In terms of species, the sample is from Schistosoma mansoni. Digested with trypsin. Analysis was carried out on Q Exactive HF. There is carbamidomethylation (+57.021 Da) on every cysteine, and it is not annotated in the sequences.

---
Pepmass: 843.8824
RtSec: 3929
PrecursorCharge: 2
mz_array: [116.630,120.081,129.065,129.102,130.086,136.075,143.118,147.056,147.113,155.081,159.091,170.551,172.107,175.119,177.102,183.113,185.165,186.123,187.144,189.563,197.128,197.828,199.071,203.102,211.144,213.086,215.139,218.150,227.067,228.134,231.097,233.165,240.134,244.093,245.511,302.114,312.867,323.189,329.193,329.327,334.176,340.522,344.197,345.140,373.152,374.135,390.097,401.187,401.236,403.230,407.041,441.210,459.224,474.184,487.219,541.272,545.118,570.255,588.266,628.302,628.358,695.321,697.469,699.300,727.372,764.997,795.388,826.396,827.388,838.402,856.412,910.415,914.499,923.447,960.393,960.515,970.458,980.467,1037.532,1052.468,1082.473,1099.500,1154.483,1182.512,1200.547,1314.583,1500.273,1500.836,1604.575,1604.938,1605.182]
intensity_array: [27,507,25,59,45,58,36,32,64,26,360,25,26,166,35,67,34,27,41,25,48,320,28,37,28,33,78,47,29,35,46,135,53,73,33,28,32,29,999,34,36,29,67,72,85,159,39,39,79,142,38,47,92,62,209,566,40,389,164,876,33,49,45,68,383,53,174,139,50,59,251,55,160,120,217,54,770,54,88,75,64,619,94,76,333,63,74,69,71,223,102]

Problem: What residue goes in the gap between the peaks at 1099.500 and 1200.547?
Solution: The difference is 101.047, which corresponds to threonine (T), residue mass 101.048.

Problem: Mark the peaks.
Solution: y1 +R 175.12, y3 +GP 329.19, y5 +PD 541.27, y6 +S 628.30, y7 +V 727.37, y8 +E 856.41, y9 +N 970.46, y10 +E 1099.50, y11 +T 1200.55, b2 +(pyro)-QD 227.07, b3 +F 374.14, b4 +L 487.22, b5 +T 588.27, b8 +ENE 960.39, y8-H2O 838.40, y10-NH3 1082.47, b5-H2O 570.26, b6-H2O 699.30, a2 199.07, a4 459.22, GP internal 155.08, LT-CO internal 187.14, LT-H2O internal 197.13, TE-CO internal 203.10, PD internal 213.09, LT internal 215.14, TE internal 231.10, EN internal 244.09, TEN internal 345.14, TENE internal 474.18, immonium F 120.08

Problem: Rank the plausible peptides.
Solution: {"(pyro)-QDFLTENEVSPDGPR": 0.99}

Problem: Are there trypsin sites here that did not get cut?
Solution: None were missed.

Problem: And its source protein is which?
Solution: MARVEL domain-containing protein (c5980_g1_i1, A0A146MJ29), residues 127 to 141.

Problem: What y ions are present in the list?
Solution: y1, y3, y5, y6, y7, y8, y9, y10 and y11.